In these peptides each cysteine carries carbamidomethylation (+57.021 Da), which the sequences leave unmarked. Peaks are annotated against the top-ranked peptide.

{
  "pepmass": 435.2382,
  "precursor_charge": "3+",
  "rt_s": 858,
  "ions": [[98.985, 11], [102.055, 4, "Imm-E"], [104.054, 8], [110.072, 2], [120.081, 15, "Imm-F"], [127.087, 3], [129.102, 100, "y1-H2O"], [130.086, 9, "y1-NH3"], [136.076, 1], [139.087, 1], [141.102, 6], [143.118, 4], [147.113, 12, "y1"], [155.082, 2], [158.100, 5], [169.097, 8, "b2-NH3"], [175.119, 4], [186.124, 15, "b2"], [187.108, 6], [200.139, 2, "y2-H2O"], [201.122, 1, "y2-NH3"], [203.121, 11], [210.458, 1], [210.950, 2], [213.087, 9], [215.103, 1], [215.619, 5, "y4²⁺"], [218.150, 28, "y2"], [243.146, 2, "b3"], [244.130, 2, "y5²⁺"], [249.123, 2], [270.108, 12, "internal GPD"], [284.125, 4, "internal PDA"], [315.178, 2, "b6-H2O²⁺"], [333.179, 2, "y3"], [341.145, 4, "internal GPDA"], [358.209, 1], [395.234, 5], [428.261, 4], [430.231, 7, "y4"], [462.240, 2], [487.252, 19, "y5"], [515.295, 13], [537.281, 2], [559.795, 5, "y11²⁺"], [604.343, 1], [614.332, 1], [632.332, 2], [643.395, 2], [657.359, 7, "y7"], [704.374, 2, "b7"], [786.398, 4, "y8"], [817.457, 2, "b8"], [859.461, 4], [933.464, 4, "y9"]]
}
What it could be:
  GKGKFEGLGPDAK	0.99
Chemical formula: C58H94N16O18 | Monoisotopic mass: 1302.6932 Da | Bonds covered: 11 of 12 | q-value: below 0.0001 | Protein: Succinate--CoA ligase [ADP-forming] subunit beta (sucC, B8GYZ1) | Protein positions: 55-67 | Protein's organism: Caulobacter vibrioides | Observed mass: 1302.693 Da

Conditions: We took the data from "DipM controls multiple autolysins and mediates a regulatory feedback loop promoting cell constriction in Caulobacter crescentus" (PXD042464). Species: Caulobacter vibrioides. Recorded for this sample: strain: NA1000 derivative; material: cells; extract: anti-FLAG co-immunoprecipitation after formaldehyde crosslinking. The peptides come from proteins digested with trypsin. Instrument = Q Exactive Plus; fragmentation = HCD.